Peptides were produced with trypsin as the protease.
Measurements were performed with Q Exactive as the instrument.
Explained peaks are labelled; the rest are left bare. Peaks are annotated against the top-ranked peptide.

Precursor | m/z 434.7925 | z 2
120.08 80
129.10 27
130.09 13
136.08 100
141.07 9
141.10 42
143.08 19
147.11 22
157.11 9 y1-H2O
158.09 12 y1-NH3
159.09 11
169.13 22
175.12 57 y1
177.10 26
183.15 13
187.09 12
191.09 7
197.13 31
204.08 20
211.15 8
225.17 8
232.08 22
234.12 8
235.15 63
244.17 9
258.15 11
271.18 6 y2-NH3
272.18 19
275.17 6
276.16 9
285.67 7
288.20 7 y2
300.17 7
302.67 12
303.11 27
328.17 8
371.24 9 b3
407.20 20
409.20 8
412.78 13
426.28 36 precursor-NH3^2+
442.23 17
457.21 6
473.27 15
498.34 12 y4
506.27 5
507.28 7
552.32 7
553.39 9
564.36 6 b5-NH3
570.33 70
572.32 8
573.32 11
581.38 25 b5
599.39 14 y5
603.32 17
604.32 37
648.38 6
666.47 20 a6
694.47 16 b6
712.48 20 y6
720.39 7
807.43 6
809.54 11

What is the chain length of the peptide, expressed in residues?
The peptide is 7 residues long.

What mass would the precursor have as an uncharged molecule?
Neutral mass = 2 × (m/z − 1.00728) = 867.570 Da.

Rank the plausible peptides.
RITPLLR
Reliability: firm, 99%
Other possibilities: none

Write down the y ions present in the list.
y1, y2, y4, y5 and y6.

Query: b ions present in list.
b3, b5 and b6.